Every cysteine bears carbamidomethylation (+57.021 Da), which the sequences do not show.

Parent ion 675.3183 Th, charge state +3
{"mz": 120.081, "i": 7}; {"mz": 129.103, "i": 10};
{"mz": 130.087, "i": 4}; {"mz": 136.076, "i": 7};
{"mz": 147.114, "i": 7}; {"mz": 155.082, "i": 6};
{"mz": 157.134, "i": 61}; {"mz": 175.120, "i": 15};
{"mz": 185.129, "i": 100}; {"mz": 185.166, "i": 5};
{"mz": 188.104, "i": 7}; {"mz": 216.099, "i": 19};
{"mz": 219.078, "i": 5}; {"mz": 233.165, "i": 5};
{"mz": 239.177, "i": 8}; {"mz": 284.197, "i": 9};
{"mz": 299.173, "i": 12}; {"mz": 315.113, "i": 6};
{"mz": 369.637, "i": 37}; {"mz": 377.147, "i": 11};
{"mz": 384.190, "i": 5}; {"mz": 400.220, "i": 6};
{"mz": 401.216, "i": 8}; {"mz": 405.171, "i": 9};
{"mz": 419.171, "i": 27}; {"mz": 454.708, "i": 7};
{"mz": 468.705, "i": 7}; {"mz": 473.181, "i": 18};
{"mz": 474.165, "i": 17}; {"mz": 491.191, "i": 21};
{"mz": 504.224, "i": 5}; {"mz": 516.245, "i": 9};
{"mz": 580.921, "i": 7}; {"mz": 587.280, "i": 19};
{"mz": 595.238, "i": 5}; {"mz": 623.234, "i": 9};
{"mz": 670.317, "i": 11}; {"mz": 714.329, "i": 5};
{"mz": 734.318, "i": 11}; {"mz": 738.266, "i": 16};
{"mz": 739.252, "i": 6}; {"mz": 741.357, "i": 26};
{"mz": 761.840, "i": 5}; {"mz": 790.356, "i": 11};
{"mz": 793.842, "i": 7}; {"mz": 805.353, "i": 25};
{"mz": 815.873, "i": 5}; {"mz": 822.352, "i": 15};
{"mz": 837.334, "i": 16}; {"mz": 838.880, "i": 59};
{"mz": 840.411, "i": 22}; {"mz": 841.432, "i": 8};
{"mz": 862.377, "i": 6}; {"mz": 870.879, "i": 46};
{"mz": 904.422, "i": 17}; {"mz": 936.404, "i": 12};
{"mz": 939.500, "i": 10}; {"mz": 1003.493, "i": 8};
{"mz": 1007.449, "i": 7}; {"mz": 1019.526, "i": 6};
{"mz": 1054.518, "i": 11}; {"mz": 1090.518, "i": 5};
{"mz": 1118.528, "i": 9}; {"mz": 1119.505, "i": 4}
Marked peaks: [(175.120, "y1+"), (401.216, "y3+"), (516.245, "y4+"), (587.280, "y5+"), (734.318, "y6+"), (805.353, "y7+"), (904.422, "y8+"), (1003.493, "y9+"), (1118.528, "y10+"), (793.842, "y15++"), (822.352, "y16++"), (870.879, "y17++"), (580.921, "y17+++"), (185.129, "b2+"), (284.197, "b3+"), (384.190, "y3-NH3+"), (670.317, "y6-CH4SO+"), (741.357, "y7-CH4SO+"), (939.500, "y9-CH4SO+"), (1054.518, "y10-CH4SO+"), (761.840, "y15-CH4SO++"), (790.356, "y16-CH4SO++"), (838.880, "y17-CH4SO++"), (157.134, "a2+"), (155.082, "int(PG)"), (315.113, "int(PGC)")]
What it could be:
1. ALVPGCGGGHDVVAM(+15.99)AS(+27.99)PER, probability 90%
PTMs: oxidation on M15 and formylation on S17
Calculated mass: 2022.9251 Da
Precursor mass error: +3.9 ppm
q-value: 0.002
Measured neutral mass: 2022.933 Da

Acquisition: Source species: Arabidopsis thaliana. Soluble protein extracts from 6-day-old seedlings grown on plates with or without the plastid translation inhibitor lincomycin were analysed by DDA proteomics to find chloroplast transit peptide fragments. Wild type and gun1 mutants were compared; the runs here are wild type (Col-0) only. Conditions of this sample: strain: Col-0; genotype: wild type; material: seedlings (cotyledons); treatment: lincomycin; time: 6 days after sowing; extract: soluble protein fraction. Protease for the digest: trypsin. Source instrument: Q Exactive.